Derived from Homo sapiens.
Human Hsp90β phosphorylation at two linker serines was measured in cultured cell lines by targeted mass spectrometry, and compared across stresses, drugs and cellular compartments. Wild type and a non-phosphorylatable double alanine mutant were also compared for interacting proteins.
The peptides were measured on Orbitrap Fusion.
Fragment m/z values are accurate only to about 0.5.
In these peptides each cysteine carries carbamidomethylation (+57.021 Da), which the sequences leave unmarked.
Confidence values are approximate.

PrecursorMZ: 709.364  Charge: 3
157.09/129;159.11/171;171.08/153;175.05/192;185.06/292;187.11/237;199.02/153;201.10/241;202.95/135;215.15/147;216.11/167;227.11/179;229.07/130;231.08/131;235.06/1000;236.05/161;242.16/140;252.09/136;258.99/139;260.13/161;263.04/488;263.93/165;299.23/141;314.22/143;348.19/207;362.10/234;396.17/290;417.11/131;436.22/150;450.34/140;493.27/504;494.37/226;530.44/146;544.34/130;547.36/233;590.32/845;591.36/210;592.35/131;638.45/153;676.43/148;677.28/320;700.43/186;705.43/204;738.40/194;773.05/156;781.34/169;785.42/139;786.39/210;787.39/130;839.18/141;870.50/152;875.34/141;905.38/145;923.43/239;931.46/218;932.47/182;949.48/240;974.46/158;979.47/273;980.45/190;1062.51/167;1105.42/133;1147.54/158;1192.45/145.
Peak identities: 242.16 y(2) | 299.23 y(3) | 396.17 y(4) | 493.27 y(5) | 590.32 y(6) | 677.28 y(7) | 949.48 y(10) | 1147.54 y(12) | 638.45 y(13)++ | 263.04 b(2) | 362.10 b(3) | 979.47 b(9) | 875.34 y(9)-NH3 | 931.46 y(10)-H2O | 905.38 b(18)-H2O++ | 235.06 a(2) | 494.37 y(5) isotope | 591.36 y(6) isotope | 980.45 b(9) isotope
Best match: DFVAPHLAQPTGSQSPPPGSK(+8) (prob. 0.99)
Mods: a heavy SILAC label on K21 | Calculated mass: 2125.0684 Da | Neutral mass: 2125.070 Da